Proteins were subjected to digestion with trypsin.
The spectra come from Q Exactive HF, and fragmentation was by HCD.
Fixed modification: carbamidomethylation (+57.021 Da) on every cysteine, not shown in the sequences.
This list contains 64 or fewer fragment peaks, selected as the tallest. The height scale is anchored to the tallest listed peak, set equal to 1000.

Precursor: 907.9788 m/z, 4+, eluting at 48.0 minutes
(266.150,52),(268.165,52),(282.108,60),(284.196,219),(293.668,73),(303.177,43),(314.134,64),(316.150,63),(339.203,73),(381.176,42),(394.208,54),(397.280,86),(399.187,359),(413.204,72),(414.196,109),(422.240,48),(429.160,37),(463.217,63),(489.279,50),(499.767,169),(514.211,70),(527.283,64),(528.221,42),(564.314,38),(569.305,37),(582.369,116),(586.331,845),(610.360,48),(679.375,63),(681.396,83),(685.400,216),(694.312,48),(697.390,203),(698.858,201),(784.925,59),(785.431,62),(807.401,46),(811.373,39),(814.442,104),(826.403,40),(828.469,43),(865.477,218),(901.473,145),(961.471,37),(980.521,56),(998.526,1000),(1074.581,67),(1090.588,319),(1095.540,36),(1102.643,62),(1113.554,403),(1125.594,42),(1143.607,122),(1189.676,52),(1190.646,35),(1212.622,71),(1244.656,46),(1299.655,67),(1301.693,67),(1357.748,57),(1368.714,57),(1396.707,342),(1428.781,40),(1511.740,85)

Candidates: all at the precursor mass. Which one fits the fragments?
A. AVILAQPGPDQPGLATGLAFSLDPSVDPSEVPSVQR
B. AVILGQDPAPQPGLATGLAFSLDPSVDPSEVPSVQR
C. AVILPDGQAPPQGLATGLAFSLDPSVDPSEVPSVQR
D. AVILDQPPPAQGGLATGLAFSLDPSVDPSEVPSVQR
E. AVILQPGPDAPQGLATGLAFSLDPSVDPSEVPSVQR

B, i.e. AVILGQDPAPQPGLATGLAFSLDPSVDPSEVPSVQR.

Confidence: 0.99
Assigned peaks: y9 = 998.526 | y5 = 586.331 | y10 = 1113.554 | DPSV internal = 399.187 | y13 = 1396.707 | b11 = 1090.588 | b3 = 284.196 | b9 = 865.477 | y6 = 685.400 | b7 = 697.390 | y13++ = 698.858 | y9++ = 499.767 | y8 = 901.473 | LGQD internal = 414.196 | y7 = 814.442 | b4 = 397.280 | y14 = 1511.740 | y5++ = 293.668 | PGLA internal = 339.203 | SLDP internal = 413.204 | y11 = 1212.622 | y12 = 1299.655 | PSE internal = 314.134 | b7-H2O = 679.375 | SLD internal = 316.150 | FSLD internal = 463.217 | b14 = 1357.748 | y9-H2O = 980.521 | PAPQ internal = 394.208 | PGL internal = 268.165 | PAP internal = 266.150 | y4 = 489.279 | b13 = 1244.656 | y2 = 303.177 | DPAP internal = 381.176 | b15 = 1428.781 | PQPGLA internal = 564.314 | y5-NH3 = 569.305 | DPSE internal = 429.160 | y10-H2O = 1095.540